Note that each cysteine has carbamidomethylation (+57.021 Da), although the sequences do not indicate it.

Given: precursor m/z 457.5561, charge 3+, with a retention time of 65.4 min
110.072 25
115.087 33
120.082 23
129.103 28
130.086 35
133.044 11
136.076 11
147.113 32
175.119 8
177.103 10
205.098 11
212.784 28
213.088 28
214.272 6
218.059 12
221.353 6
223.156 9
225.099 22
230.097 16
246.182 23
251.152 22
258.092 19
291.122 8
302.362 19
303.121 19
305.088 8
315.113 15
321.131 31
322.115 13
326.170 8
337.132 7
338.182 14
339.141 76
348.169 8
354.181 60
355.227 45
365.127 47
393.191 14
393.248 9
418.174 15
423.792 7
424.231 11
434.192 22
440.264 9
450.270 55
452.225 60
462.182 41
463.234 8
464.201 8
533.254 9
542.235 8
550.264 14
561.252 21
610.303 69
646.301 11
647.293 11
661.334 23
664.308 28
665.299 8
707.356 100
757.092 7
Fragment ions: 147.113 is y1, 246.182 is y2, 393.248 is y3, 450.270 is y4, 610.303 is y5, 707.356 is y6, 354.181 is y6++, 339.141 is b3, 452.225 is b4, 664.308 is b6, 129.103 is y1-H2O, 130.086 is y1-NH3, 321.131 is b3-H2O, 322.115 is b3-NH3, 646.301 is b6-H2O, 424.231 is a4, 177.103 is internal GF-CO, 205.098 is internal GF, 213.088 is internal PD, 218.059 is internal CG, 223.156 is internal HL-CO, 225.099 is internal SH, 230.097 is internal PC-CO, 251.152 is internal HL, 258.092 is internal PC, 315.113 is internal PCG, 326.170 is internal LPD, 338.182 is internal SHL, 365.127 is internal CGF, 462.182 is internal PCGF, 463.234 is internal HLPD, 561.252 is internal PCGFV, 110.072 is imm. H, 120.082 is imm. F, 133.044 is imm. C(cam)
Proposed peptides:
#1 NSHLPDPCGFVK (prob. 99%)
Modified residues: only the fixed ones | Elemental formula: C60H91N17O18S | Mass error: +1.2 ppm | Backbone bonds with an ion: 8 of 11 | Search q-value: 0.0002 | Protein match: Large ribosomal subunit protein uL10m (MRPL11, P36521) | Residues the ladder does not order: N1-H3, P5-D6

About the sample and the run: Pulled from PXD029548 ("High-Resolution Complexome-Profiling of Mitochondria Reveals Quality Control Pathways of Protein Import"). The sample was sourced from Saccharomyces cerevisiae. Mitochondria (1 mg) isolated by differential centrifugation, solubilised in 1% digitonin, separated by blue native gradient PAGE, cryo-sliced (300 µm); slices digested and analysed by LC-MS/MS on an Orbitrap Exploris 480. Conditions of this sample: material: isolated mitochondria; extract: digitonin-solubilised protein complexes, blue native gel slice; fraction: gel slice 113. Digestion enzyme: trypsin. Instrument for these spectra: Orbitrap Exploris 480.